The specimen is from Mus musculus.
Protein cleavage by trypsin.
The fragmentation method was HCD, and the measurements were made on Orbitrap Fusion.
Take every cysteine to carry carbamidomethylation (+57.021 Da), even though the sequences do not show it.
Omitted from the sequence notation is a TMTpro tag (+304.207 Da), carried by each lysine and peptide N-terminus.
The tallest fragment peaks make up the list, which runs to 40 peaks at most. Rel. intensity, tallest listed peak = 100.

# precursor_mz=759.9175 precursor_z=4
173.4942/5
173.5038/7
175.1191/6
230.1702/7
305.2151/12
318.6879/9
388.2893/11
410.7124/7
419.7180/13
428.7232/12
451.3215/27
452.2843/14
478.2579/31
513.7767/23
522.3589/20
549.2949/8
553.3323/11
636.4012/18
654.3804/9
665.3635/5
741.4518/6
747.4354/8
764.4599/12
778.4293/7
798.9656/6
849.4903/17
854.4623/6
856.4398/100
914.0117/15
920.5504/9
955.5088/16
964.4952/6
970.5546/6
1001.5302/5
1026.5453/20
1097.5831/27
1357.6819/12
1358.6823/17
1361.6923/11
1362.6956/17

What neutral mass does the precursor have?
With 1.00728 as the proton mass, (m/z − 1.00728) × 4 = 3035.641 Da.

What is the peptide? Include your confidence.
FTTSDVAAIETDKEGVQNAK
Reliability: high
Alternatives: none in contention

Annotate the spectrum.
451.32 → y1
522.36 → y2
636.40 → y3
764.46 → y4
920.55 → y6
741.45 → y8^2
798.97 → y9^2
849.49 → y10^2
914.01 → y11^2
970.55 → y12^2
452.28 → b1
553.33 → b2
654.38 → b3
856.44 → b5
955.51 → b6
1026.55 → b7
1097.58 → b8
747.44 → y4-NH3
778.43 → int ETDK
305.22 → whole tag

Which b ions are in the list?
b1, b2, b3, b5, b6, b7 and b8.